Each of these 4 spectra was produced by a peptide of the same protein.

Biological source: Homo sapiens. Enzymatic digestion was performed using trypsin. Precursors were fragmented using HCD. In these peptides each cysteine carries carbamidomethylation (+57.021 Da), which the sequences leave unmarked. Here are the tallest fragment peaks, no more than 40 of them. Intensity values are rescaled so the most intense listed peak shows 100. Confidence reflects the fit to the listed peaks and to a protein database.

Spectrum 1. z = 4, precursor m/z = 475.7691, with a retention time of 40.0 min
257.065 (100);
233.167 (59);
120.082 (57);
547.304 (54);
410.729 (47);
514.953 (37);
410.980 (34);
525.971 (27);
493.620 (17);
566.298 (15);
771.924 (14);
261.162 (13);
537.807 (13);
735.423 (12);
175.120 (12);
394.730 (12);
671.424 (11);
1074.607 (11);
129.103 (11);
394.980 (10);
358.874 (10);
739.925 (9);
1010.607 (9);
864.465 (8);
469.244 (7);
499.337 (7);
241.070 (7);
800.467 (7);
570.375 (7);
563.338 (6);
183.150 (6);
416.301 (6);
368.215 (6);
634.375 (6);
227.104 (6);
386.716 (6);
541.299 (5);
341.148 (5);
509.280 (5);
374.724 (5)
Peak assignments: a2 = 233.167, immonium F = 120.082, y14^3 = 547.304, y14^4 = 410.729, y13^3 = 514.953, y14^4 iso1 = 410.980, b5-H2O = 566.298, y13^2 = 771.924, b2 = 261.162, y9^2 = 537.807, y6 = 735.423, y1 = 175.120, y6-CH4SO = 671.424, y9 = 1074.607, y9^3 = 358.874, y13-CH4SO^2 = 739.925, y9-CH4SO = 1010.607, y7 = 864.465, PENK internal = 469.244, y4-CH4SO = 499.337, y7-CH4SO = 800.467, y5-CH4SO = 570.375, y4 = 563.338, y3 = 416.301, y6^2 = 368.215, y5 = 634.375, PE internal = 227.104, PEN internal = 341.148
Plausible peptides: {"FLPPENKPLETAM(+15.99)LKR": "99%"}

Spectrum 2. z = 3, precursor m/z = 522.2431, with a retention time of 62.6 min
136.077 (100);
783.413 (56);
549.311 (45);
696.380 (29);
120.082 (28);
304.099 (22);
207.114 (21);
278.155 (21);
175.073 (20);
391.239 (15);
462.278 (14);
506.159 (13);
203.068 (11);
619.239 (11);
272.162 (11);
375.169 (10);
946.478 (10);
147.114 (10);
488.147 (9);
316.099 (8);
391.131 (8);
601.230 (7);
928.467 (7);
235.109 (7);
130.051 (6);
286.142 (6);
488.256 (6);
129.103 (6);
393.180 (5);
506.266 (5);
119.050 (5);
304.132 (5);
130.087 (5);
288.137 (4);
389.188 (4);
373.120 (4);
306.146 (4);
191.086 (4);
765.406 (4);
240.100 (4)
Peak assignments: immonium Y = 136.077, y7 = 783.413, y5 = 549.311, y6 = 696.380, immonium F = 120.082, MGD internal = 304.099, SF-CO internal = 207.114, y2 = 278.155, a2 = 175.073, y3 = 391.239, y4 = 462.278, b5 = 506.159, b2 = 203.068, b6 = 619.239, SAL internal = 272.162, y8 = 946.478, y1 = 147.114, b5-H2O = 488.147, b3-H2O = 316.099, b4 = 391.131, b6-H2O = 601.230, y8-H2O = 928.467, SF internal = 235.109, GDL internal = 286.142, y1-H2O = 129.103, SFSA internal = 393.180, y1-NH3 = 130.087, FSA-H2O internal = 288.137, b4-H2O = 373.120, FSA internal = 306.146, y7-H2O = 765.406
Plausible peptides: {"DSMGDLYSFSALMK": "99%"}

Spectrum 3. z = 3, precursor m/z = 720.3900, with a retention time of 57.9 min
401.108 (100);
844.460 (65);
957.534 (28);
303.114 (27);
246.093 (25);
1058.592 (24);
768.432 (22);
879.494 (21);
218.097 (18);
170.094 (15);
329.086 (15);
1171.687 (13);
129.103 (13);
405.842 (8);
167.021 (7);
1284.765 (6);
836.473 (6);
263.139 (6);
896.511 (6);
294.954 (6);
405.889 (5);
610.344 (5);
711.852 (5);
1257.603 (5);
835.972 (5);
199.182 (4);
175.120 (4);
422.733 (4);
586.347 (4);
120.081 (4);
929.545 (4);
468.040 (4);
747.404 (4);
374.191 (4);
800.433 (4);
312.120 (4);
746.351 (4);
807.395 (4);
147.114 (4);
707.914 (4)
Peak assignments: y7 = 844.460, y8 = 957.534, b3 = 303.114, b2 = 246.093, y9 = 1058.592, y16^2 = 879.494, a2 = 218.097, y10 = 1171.687, y11 = 1284.765, y15^2 iso1 = 836.473, y5 = 610.344, y15^2 = 835.972, y1 = 175.120, y7^2 = 422.733, y10^2 = 586.347, y6 = 747.404, b8 = 746.351
Plausible peptides: {"NMGVSSGLELITLPHGHQLR": "99%"}

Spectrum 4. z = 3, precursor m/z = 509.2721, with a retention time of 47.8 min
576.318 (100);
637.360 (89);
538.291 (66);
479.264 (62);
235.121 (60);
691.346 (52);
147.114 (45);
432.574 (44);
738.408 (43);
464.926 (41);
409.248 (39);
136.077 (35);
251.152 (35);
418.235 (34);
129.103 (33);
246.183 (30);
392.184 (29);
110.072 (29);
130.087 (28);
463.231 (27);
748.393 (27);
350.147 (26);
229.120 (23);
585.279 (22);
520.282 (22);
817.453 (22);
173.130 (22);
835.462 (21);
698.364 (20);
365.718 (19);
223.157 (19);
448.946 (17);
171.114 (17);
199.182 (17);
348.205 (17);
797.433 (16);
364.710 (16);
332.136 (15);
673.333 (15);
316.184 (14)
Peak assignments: b5 = 576.318, y5 = 637.360, y4 = 538.291, HLLD internal = 479.264, PH internal = 235.121, b6 = 691.346, y1 = 147.114, y6 = 738.408, y3 = 409.248, immonium Y = 136.077, HL internal = 251.152, y7^2 = 418.235, y1-H2O = 129.103, y2 = 246.183, VEY internal = 392.184, immonium H = 110.072, y1-NH3 = 130.087, b4 = 463.231, b3 = 350.147, LD internal = 229.120, y4-H2O = 520.282, y7-H2O = 817.453, y7 = 835.462, HL-CO internal = 223.157, PHL internal = 348.205, b3-H2O = 332.136, b6-H2O = 673.333
Plausible peptides: {"DPHLLDPTVEYVK": "99%"}

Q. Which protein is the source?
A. Breast cancer anti-estrogen resistance protein 3 (BCAR3, O75815).

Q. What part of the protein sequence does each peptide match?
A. DPHLLDPTVEYVK (107-119), FLPPENKPLETAMLKR (524-539), NMGVSSGLELITLPHGHQLR (576-595), DSMGDLYSFSALMK (639-652).

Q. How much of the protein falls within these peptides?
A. Coverage: 63 of 825 residues, 8%.